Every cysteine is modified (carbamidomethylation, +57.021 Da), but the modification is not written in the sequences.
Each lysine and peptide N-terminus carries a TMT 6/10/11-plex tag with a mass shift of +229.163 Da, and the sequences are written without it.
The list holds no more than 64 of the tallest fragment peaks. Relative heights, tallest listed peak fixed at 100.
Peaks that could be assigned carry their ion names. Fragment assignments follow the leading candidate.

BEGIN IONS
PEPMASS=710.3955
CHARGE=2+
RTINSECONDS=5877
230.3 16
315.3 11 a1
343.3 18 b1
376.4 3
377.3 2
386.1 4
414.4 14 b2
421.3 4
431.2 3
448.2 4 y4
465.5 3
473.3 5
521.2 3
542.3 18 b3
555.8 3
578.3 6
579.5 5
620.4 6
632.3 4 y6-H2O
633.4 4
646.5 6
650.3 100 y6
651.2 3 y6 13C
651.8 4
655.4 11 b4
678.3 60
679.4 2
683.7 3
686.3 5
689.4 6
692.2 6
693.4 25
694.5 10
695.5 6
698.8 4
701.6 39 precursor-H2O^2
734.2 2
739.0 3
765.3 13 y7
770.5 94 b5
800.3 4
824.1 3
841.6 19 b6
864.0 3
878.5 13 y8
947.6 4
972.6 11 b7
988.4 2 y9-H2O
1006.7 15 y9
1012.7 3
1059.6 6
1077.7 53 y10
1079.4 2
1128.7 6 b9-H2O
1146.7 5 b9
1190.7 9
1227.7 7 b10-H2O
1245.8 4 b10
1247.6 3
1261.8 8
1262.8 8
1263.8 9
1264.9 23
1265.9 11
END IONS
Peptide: IAQLDAMSSVR
Probability: 99%
Modified residues: only the fixed ones
Monoisotopic mass: 1418.7754 Da
Error: +0.7 ppm
Backbone bonds with an ion: 9 of 10
Organism: Paratrimastix pyriformis
Measured neutral mass: 1418.776 Da
Order not shown by the fragments: none

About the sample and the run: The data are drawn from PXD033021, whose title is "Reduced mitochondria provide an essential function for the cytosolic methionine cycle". The origin of the sample is Paratrimastix pyriformis. The sample: material: cells; tmt channels: differential centrifugation subcellular fractions (LOPIT). The digesting enzyme was trypsin. The mass spectrometer used was Orbitrap Fusion, with CID as the fragmentation method. The fragment scans are low resolution (about ±0.5 m/z).